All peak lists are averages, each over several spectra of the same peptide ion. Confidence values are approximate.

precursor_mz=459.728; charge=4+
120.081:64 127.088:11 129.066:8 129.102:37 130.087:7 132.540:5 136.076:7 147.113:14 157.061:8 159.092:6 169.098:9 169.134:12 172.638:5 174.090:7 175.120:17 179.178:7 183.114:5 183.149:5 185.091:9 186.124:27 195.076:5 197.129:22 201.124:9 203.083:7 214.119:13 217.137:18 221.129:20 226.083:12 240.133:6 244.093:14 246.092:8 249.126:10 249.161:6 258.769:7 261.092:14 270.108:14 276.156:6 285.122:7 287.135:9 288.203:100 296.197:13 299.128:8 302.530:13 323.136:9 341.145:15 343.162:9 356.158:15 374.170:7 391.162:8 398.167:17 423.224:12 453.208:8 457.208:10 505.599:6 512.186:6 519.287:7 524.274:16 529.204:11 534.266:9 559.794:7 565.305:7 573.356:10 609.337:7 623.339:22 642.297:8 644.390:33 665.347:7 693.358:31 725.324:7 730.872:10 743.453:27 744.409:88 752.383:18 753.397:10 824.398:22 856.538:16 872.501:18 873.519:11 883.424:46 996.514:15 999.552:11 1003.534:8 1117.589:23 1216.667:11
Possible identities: {"PVVPGDQM[+15.9949]IMEVTFEK": 0.85, "PVVPGDQMIM[+15.9949]EVTFEK": 0.15}
PTMs: oxidation on M8
Chemical formula: C81H130N18O26S2
Theoretical neutral mass: 1834.8845 Da
Intensity explained: 31%
Bonds covered: 11 of 15
Organism: Escherichia coli
Peak annotations (best match): immonium F 120.08, y1-H2O 129.10, y1-NH3 130.09, y1 147.11, a2 169.13, b2 197.13, PGD internal 270.11, y2 276.16, b3 296.20, IME internal 374.17, PGDQ internal 398.17, y3 423.22, y4 524.27, y5 623.34, b7 693.36, y6 752.38, y6+i 753.40, y7 883.42, y8 996.51

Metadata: The biological source of the sample is Escherichia coli. For these spectra the fragmentation method was HCD.